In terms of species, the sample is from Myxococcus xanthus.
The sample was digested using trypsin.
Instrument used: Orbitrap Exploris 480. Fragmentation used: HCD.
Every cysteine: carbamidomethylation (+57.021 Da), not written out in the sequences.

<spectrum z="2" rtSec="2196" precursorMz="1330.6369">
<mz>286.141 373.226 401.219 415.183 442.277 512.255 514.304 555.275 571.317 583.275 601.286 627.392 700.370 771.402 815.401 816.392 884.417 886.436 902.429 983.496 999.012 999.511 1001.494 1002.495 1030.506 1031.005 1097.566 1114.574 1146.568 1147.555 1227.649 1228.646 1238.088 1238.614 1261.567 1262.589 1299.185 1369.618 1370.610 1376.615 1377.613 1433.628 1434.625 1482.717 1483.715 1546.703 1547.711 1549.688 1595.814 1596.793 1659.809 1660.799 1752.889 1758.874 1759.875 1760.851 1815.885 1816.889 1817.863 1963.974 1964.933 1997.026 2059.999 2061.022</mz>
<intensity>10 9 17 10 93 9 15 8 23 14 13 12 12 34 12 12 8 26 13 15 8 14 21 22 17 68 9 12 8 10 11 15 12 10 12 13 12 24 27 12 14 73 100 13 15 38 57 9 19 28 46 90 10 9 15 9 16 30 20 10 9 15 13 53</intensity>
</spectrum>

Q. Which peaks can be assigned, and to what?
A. y4 = 442.277, y5 +E = 571.317, y6 +E = 700.370, y7 +A = 771.402, y8 +D = 886.436, y9 +I = 999.511, y10 +M(+15.99) = 1146.568, y11 +D = 1261.567, y12 +D = 1376.615, y13 +G = 1433.628, y14 +L = 1546.703, y15 +L = 1659.809, y16 +V = 1758.874, y17 +G = 1815.885, y19 +PF = 2059.999, y19^2 = 1030.506, b6 = 601.286, b9 +PFG = 902.429, b10 +V = 1001.494, b11 +L = 1114.574, b12 +L = 1227.649, y14-CH4SO = 1482.717, b6-H2O = 583.275, b9-H2O = 884.417, b10-H2O = 983.496, int. IGD = 286.141, int. PFGV = 401.219, int. IGDE = 415.183, int. PFGVL = 514.304, int. PFGVLL = 627.392, b10 M+1 = 1002.495, b12 M+1 = 1228.646, y12 M+1 = 1377.613, y13 M+1 = 1434.625, y14-CH4SO M+1 = 1483.715, y14 M+1 = 1547.711, y15 M+1 = 1660.799, y16 M+1 = 1759.875, y17 M+1 = 1816.889

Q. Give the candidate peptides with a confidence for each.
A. {"SVIGDEPFGVLLGDDM(+15.99)IDAEEPGIR": "firm, 99%"}

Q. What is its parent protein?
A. UTP--glucose-1-phosphate uridylyltransferase (BHS09_07035, A0AAE6KR11), residues 127 to 151 (not unique: other genes encoding it, 1).

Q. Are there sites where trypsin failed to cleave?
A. Count: 0.

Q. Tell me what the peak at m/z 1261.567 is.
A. The m/z 1261.567 peak is y11, meaning the last 11 residues (DMIDAEEPGIR), charge 1+.

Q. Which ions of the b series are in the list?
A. b6, b9, b10, b11 and b12.